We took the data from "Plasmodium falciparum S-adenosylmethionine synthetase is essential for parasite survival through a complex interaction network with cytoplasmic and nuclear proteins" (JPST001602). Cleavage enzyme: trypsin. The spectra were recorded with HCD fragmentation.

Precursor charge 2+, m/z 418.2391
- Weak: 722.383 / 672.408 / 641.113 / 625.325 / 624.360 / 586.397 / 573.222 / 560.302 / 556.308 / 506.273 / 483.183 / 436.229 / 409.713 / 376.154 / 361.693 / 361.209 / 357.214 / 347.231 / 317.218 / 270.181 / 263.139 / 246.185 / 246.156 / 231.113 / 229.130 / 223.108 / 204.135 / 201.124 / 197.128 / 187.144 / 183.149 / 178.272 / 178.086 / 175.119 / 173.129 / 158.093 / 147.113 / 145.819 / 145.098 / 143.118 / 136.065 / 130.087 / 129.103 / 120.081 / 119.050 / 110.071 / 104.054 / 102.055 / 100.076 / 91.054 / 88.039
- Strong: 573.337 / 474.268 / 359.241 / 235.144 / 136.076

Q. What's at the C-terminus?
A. Residue: arginine (R).

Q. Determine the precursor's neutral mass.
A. The value is 834.464 Da, the product of (m/z − 1.00728) and 2.

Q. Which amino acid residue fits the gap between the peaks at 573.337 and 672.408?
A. That is a gap of 99.071, so it matches valine (V) (residue mass 99.068).

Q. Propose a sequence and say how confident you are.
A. YVVDIAR
Estimated confidence: 99%

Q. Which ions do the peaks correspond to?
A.
175.119: y1
246.156: y2
359.241: y3
474.268: y4
573.337: y5
672.408: y6
263.139: b2
158.093: y1-NH3
229.130: y2-NH3
556.308: y5-NH3
235.144: a2
88.039: immonium D
136.076: immonium Y

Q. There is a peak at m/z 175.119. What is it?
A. The ion observed at m/z 175.119 is y1. It represents the last residue (R), charge 1+.

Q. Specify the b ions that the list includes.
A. b2.

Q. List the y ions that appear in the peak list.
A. y1, y2, y3, y4, y5 and y6.